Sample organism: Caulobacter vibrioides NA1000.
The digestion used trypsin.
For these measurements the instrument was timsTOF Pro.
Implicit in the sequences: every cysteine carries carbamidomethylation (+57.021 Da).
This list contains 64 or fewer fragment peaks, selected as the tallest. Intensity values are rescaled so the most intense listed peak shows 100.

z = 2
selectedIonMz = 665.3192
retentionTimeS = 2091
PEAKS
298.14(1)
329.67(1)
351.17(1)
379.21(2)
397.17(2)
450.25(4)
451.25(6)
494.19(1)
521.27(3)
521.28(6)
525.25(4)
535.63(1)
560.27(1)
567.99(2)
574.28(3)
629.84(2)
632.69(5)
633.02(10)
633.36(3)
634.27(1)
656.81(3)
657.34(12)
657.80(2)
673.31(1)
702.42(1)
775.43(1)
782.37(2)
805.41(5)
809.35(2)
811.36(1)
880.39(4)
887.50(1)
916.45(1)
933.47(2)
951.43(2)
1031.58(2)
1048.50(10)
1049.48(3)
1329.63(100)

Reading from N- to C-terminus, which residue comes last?
Arginine, symbol R.

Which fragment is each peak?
{"y6^2": 329.67, "y3": 379.21, "b4": 397.17, "y4": 450.25, "y5": 521.28, "y10^2": 574.28, "parent-NH3^2": 656.81, "y7": 805.41, "b7": 809.35, "b8": 880.39, "y8-NH3": 916.45, "y8": 933.47, "b9": 951.43, "y9": 1048.50, "parent": 1329.63}

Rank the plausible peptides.
(-17.03)-QAVDQFHAAFGR (prob. 0.99)